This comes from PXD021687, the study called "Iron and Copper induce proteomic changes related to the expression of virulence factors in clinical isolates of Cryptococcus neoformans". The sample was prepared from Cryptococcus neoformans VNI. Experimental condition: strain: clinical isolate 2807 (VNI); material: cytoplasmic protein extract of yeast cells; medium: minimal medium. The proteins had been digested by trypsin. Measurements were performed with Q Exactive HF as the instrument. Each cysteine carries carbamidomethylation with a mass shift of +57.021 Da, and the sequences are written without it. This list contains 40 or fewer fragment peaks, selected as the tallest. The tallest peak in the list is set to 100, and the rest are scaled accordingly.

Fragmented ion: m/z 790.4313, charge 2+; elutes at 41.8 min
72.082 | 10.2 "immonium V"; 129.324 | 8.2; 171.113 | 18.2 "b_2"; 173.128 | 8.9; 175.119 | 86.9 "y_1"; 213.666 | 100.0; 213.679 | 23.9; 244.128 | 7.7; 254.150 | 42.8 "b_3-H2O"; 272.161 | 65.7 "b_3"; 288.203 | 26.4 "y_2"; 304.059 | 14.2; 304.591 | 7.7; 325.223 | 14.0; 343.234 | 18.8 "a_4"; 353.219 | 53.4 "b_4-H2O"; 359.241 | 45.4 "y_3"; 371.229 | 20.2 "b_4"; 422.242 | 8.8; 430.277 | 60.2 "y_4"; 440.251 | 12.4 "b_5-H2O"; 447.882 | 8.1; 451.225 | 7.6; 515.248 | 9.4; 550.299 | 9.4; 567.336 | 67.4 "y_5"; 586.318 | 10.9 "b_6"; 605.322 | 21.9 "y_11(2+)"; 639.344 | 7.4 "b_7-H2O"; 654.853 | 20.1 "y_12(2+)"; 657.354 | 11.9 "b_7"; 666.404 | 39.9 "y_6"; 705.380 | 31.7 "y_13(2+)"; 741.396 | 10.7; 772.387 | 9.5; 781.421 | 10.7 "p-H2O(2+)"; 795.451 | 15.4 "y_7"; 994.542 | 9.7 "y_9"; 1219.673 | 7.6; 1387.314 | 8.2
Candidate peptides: {"VATVSQAQEVHAAIR": "99%"}
Modified residues: none | Formula: C67H114N22O22 | Calculated monoisotopic mass: 1578.8478 Da | Mass error: +0.2 ppm | Matched intensity: 73% | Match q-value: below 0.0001 | Protein: Triosephosphate isomerase (CNAG_02035, J9VT31) | Position in protein: 176-190 | Organism: Cryptococcus neoformans | Order not shown by the fragments: V1-A2, S5-Q6